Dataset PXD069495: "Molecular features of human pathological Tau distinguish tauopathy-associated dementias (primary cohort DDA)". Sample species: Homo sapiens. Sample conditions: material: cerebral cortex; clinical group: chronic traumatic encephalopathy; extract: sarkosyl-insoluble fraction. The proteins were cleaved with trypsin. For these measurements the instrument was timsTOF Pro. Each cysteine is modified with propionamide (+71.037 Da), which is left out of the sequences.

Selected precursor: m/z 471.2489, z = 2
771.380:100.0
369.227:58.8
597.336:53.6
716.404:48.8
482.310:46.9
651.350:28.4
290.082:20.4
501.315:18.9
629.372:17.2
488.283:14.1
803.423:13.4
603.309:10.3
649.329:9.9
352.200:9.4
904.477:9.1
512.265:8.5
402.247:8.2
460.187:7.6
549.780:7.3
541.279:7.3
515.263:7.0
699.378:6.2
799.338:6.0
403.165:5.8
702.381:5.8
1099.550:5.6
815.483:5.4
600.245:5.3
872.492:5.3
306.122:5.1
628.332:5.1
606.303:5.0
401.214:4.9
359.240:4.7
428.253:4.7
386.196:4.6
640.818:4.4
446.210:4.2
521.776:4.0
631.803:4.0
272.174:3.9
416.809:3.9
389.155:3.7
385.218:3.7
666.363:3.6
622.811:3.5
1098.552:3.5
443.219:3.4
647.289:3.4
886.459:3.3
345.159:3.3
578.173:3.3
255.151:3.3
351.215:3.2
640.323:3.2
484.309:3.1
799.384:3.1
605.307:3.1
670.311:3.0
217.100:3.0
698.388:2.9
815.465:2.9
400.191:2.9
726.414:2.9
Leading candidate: AVCDIPPR - 0.99
Mods: only the fixed ones; Elemental formula: C40H68N12O12S; Calculated monoisotopic mass: 940.4800 Da; Bonds covered: 5 of 7; Neutral mass: 940.483 Da
Identified fragments: 272.174 = y2, 290.082 = int CD, 345.159 = b3, 351.215 = y3-H2O, 352.200 = y3-NH3, 369.227 = y3, 386.196 = y6++, 403.165 = int CDI, 460.187 = b4, 482.310 = y4, 597.336 = y5, 771.380 = y6